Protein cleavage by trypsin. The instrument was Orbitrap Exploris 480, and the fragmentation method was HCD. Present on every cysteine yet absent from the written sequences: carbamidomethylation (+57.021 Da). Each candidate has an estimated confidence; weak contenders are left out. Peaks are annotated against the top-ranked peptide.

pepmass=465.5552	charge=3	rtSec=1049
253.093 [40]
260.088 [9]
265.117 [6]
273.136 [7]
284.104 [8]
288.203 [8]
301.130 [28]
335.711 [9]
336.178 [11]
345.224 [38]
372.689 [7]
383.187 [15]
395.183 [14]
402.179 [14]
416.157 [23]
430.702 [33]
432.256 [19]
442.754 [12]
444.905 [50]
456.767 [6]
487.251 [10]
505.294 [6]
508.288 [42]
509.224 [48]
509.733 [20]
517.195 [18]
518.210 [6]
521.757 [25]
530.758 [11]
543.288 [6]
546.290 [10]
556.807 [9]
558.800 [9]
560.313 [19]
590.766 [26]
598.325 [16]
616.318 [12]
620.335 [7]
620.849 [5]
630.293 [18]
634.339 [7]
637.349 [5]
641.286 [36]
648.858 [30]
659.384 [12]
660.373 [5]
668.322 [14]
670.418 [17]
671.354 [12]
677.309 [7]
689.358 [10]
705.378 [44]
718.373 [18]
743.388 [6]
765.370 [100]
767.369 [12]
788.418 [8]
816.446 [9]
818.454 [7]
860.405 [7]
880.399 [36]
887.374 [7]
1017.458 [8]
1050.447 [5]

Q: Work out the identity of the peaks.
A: 345.224 (y(3) +LGR) | 508.288 (y(4) +Y) | 668.322 (y(5) +C) | 765.370 (y(6) +P) | 383.187 (y(6)^2) | 880.399 (y(7) +D) | 1017.458 (y(8) +H) | 590.766 (y(9)^2 +Y) | 641.286 (y(10)^2 +T) | 630.293 (b(5)) | 887.374 (b(7) +PC) | 1050.447 (b(8) +Y) | 402.179 (internal TYH) | 416.157 (internal YHD)

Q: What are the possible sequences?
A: LTYHDPCYLGR
Reliability: 0.99
Alternative assignments: none
Probable co-eluting peptide: HLGHQSEALSIEQGSLR/4 at m/z 466.24, with 288.203 (y(2)) | 432.256 (y(4)) | 560.313 (y(5)) | 689.358 (y(6)) | 860.405 (b(8))